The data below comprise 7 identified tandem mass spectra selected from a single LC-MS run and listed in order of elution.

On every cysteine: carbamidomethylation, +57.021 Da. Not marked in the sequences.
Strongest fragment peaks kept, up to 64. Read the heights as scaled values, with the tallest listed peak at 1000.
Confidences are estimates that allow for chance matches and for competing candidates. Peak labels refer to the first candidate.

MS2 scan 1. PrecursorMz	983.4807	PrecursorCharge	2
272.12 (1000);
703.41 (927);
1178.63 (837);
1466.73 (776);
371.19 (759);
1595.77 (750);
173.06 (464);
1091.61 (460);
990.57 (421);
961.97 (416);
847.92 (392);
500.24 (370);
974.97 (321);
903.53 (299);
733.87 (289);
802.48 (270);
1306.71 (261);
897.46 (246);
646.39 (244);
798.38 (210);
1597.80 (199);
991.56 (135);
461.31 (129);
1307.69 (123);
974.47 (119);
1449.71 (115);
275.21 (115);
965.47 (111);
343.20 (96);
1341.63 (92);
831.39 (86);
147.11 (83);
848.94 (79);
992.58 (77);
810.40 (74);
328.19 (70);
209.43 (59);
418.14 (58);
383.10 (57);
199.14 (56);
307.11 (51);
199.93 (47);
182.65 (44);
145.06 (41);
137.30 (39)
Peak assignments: y(1) 147.11, y(2) 275.21, y(4) 461.31, y(6) 646.39, y(7) 703.41, y(8) 802.48, y(9) 903.53, y(11) 1091.61, y(12) 1178.63, y(13) 1306.71, y(14) 1466.73, y(14)^2+ 733.87, y(15) 1595.77, y(15)^2+ 798.38, y(16)^2+ 847.92, y(17)^2+ 897.46, b(1) 173.06, b(2) 272.12, b(3) 371.19, b(4) 500.24, y(14)-NH3 1449.71, a(1) 145.06, a(3) 343.20, prec-H2O^2+ 974.47, prec-NH3^2+ 974.97, internal VV 199.14, internal VVE 328.19, internal ECQ 418.14
Leading candidate: (+43.01)-EVVECQSTSTVGGQSVKK - 0.99
Molecular formula: C79H136N24O32S
Precursor mass error: -0.2 ppm
Cleavages seen: 14 of 17
From protein: Remodeling and spacing factor 1 (RSF1, Q96T23)
Taxon: Homo sapiens
Stretches of unproven order: T8-S9, G13-Q14, S15-V16

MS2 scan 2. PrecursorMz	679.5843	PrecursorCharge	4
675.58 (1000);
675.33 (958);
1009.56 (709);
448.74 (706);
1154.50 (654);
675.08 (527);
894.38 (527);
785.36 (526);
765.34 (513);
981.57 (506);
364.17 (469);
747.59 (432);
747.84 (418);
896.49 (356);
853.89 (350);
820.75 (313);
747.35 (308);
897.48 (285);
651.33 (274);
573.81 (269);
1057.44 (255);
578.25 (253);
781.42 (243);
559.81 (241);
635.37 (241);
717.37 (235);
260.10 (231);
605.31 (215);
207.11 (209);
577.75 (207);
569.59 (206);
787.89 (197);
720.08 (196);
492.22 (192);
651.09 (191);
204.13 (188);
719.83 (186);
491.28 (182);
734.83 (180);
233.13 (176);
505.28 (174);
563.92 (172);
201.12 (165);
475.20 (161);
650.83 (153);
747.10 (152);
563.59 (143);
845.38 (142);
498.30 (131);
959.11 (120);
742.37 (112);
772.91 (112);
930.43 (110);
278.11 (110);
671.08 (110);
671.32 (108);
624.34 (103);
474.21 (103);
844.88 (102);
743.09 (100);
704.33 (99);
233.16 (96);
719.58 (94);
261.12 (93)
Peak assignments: y(2) 204.13, y(3) 364.17, y(4) 492.22, y(5) 605.31, y(6) 765.34, y(7) 894.38, y(8) 1057.44, y(9) 1154.50, y(9)^2+ 577.75, y(12)^2+ 734.83, y(13)^2+ 785.36, y(14)^2+ 853.89, y(14)^3+ 569.59, b(4) 498.30, b(5) 635.37, b(7)^2+ 448.74, b(8) 1009.56, b(8)^2+ 505.28, b(9)^2+ 573.81, b(10)^2+ 624.34, b(12)^2+ 717.37, b(13)^2+ 781.42, y(4)-H2O 474.21, y(4)-NH3 475.20, y(14)-H2O^2+ 844.88, a(2) 201.12, a(8) 981.57, prec-H2O^4+ 675.08, prec-NH3^4+ 675.33, internal PY-CO 233.13, internal PY 261.12, prec-NH3^4+ iso1 675.58, y(14)-H2O^2+ iso1 845.38
Leading candidate: DLIRHFNIHTGEKPYECLQCGK - 0.99
Molecular formula: C118H183N35O35S2
Precursor mass error: +0.9 ppm
Cleavages seen: 15 of 21
From protein: Zinc finger protein 460 (ZNF460, Q14592)
Taxon: Homo sapiens
Stretches of unproven order: D1-R4, F6-N7, G11-E12, G21-K22

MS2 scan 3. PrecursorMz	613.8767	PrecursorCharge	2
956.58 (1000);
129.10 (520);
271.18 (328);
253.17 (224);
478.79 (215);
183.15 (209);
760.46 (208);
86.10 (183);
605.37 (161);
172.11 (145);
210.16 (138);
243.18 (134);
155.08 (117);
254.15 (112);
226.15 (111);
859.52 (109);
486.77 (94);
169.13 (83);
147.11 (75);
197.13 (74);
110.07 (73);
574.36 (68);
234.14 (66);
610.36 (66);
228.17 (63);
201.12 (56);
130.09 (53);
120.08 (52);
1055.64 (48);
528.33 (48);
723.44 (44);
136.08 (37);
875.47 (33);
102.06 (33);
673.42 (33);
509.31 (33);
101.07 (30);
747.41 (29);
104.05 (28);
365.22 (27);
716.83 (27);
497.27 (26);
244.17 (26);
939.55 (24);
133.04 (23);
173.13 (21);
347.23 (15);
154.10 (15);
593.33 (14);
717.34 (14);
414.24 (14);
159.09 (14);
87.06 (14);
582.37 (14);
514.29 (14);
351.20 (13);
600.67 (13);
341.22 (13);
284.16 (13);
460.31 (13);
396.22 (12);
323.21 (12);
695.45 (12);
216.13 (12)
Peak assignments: y(1) 147.11, y(2) 234.14, y(3) 347.23, y(4) 460.31, y(5) 574.36, y(6) 673.42, y(7) 760.46, y(8) 859.52, y(9) 956.58, y(9)^2+ 478.79, y(10) 1055.64, y(10)^2+ 528.33, b(1) 172.11, b(2) 271.18, y(1)-H2O 129.10, y(1)-NH3 130.09, y(2)-H2O 216.13, y(9)-NH3 939.55, b(2)-H2O 253.17, b(2)-NH3 254.15, b(3)-NH3 351.20, a(2) 243.18, prec-NH3^2+ 605.37, internal VP-CO 169.13, internal LS-CO 173.13, internal VP 197.13, internal LS 201.12, internal PVS 284.16, internal NLL 341.22, internal SVNL 414.24, internal PVSVN 497.27, internal PVSVNL 610.36, Imm-L/I 86.10, Imm-N 87.06
Leading candidate: (+43.01)-KVPVSVNLLSK - 0.99
Molecular formula: C55H99N15O16
Precursor mass error: -0.5 ppm
Cleavages seen: 10 of 10
From protein: Ribosomal L1 domain-containing protein 1 (RSL1D1, O76021)
Taxon: Homo sapiens
Stretches of unproven order: none

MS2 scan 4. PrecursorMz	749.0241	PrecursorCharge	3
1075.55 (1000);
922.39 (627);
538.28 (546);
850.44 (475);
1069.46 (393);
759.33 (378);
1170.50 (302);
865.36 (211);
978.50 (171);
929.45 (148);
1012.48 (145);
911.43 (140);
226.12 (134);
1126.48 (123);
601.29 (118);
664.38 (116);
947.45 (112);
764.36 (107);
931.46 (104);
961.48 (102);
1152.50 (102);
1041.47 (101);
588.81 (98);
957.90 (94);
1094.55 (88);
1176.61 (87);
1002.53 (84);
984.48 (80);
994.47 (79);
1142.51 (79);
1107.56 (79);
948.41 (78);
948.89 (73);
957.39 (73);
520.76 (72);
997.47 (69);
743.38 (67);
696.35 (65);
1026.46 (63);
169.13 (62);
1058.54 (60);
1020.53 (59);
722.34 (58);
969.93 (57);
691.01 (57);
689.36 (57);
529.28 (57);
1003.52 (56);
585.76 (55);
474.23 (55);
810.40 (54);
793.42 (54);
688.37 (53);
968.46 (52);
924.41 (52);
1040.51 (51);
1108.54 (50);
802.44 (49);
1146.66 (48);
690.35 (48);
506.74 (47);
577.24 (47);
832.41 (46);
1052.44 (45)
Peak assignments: y(5) 664.38, y(6) 793.42, y(7) 850.44, y(8) 978.50, y(9) 1075.55, y(9)^2+ 538.28, y(10) 1176.61, y(10)^2+ 588.81, y(17)^3+ 696.35, b(6) 759.33, b(7) 922.39, b(8) 1069.46, b(9) 1170.50, b(9)^2+ 585.76, y(8)-NH3 961.48, y(9)-H2O^2+ 529.28, b(8)-NH3 1052.44, b(9)-H2O 1152.50, b(9)-NH3^2+ 577.24, b(17)-NH3^2+ 1041.47, a(9) 1142.51, internal PQ 226.12, internal FTPQ 474.23
Leading candidate: (+43.01)-DIRESDYFTPQGEFRVDK - 0.90
Molecular formula: C98H145N27O34
Precursor mass error: +2.6 ppm
Cleavages seen: 9 of 17
From protein: Dolichyl-diphosphooligosaccharide--protein glycosyltransferase subunit STT3B (STT3B, Q8TCJ2)
Taxon: Homo sapiens
Stretches of unproven order: I2-D6, F14-K18

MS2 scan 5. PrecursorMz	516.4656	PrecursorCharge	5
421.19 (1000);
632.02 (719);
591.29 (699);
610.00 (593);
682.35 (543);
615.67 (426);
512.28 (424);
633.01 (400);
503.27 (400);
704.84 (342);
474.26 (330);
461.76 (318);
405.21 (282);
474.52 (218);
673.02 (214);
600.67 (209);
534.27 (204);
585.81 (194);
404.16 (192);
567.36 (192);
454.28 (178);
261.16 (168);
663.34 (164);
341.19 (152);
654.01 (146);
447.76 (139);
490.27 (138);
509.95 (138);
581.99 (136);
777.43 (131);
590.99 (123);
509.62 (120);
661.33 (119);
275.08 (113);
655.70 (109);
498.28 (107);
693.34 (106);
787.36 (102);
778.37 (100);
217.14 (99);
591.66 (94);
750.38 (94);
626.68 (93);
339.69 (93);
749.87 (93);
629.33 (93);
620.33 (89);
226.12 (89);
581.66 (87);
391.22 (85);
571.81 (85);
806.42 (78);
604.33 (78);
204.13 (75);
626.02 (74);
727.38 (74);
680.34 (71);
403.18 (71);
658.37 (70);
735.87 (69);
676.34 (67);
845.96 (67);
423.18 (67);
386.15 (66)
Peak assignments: y(2) 261.16, y(3) 421.19, y(4) 534.27, y(5) 591.29, y(11)^2+ 661.33, y(12)^2+ 704.84, y(13)^2+ 778.37, b(5)^2+ 339.69, b(6)^2+ 405.21, b(7)^2+ 461.76, b(8)^2+ 512.28, b(9)^2+ 585.81, b(10)^2+ 629.33, b(12)^3+ 509.62, b(14)^3+ 590.99, b(15)^3+ 610.00, b(16)^3+ 663.34, b(17)^3+ 682.35, y(3)-H2O 403.18, y(3)-NH3 404.16, b(8)-H2O^2+ 503.27, b(10)-H2O^2+ 620.33, internal CN 275.08, internal SLRP 454.28, b(12)^3+ iso1 509.95
Leading candidate: RDRHIMLTFSLRPFGCGICNK - 0.99
Molecular formula: C111H180N36O29S3
Precursor mass error: +1.4 ppm
Cleavages seen: 13 of 20
From protein: Zinc finger and BTB domain-containing protein 9 (ZBTB9, Q96C00)
Taxon: Homo sapiens
Stretches of unproven order: R1-I5, L11-R12, P13-F14, N20-K21

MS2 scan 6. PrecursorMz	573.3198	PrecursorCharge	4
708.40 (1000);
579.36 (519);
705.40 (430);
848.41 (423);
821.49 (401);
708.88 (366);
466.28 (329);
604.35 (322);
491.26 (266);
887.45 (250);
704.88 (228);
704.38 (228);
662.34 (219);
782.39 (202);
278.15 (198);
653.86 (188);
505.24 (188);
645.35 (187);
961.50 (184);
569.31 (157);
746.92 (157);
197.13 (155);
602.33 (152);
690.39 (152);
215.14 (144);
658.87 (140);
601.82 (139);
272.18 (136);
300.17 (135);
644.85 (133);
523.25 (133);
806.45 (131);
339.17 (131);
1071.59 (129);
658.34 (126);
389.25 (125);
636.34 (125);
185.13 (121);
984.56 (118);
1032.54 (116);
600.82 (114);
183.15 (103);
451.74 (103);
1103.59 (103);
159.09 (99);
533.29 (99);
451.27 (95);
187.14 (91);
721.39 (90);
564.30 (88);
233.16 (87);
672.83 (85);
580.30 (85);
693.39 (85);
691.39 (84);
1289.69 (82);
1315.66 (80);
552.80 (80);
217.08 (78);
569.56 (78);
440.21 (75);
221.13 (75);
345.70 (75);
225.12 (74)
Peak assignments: y(3) 466.28, y(4) 579.36, y(5) 708.40, y(6) 821.49, y(7) 984.56, y(8) 1071.59, y(9)^2+ 600.82, y(10) 1315.66, y(10)^2+ 658.34, y(12)^2+ 782.39, y(14)^2+ 887.45, y(17)^3+ 721.39, b(3) 389.25, b(11)^2+ 653.86, y(5)-H2O 690.39, y(5)-NH3 691.39, y(5)-H2O^2+ 345.70, b(10)-NH3^2+ 601.82, b(11)-NH3 1289.69, b(11)-H2O^2+ 644.85, b(11)-NH3^2+ 645.35, internal TD 217.08, b(10)-NH3^2+ iso1 602.33
Leading candidate: KFIKPIFTDESYLELYRK - 0.99
Molecular formula: C110H168N24O29
Precursor mass error: +4.0 ppm
Cleavages seen: 12 of 17
From protein: Exosome complex component 10 (EXOSC10, Q01780)
Taxon: Homo sapiens
Stretches of unproven order: F2-I3, P5-I6, F7-T8, Y16-K18

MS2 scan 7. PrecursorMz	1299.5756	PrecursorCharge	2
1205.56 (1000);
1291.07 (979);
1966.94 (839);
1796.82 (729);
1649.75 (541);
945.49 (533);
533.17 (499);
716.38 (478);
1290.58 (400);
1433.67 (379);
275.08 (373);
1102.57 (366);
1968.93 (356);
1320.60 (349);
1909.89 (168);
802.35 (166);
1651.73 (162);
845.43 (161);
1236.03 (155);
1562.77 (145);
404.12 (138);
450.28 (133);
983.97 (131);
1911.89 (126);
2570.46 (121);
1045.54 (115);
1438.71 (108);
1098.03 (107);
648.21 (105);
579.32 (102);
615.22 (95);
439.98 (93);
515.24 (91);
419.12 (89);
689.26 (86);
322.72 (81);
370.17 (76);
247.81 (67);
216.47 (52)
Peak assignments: y(3) 450.28, y(4) 579.32, y(5) 716.38, y(6) 845.43, y(8) 1045.54, y(9) 1205.56, y(10) 1320.60, y(11) 1433.67, y(13) 1649.75, y(14) 1796.82, y(15) 1909.89, y(16) 1966.94, y(16)^2+ 983.97, y(18)^2+ 1098.03, b(2) 275.08, b(3) 404.12, b(4) 533.17, b(6) 689.26, b(7) 802.35, prec-H2O^2+ 1290.58, prec-NH3^2+ 1291.07
Leading candidate: NCEEVGLFSELDCSLEHEFRK - 0.90
Molecular formula: C110H168N30O39S2
Precursor mass error: -6.2 ppm
Cleavages seen: 15 of 20
From protein: Cyclic AMP-responsive element-binding protein 5 (CREB5, Q02930)
Taxon: Homo sapiens
Stretches of unproven order: N1-C2, S9-E10, S14-L15, F19-K21

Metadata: The sample originates from Homo sapiens. Sample conditions: strain: U2OS; treatment: untreated; time: 0 h; extract: His10-SUMO-2 conjugate purification (denaturing). Protease used: trypsin. Peptide fragmentation: HCD.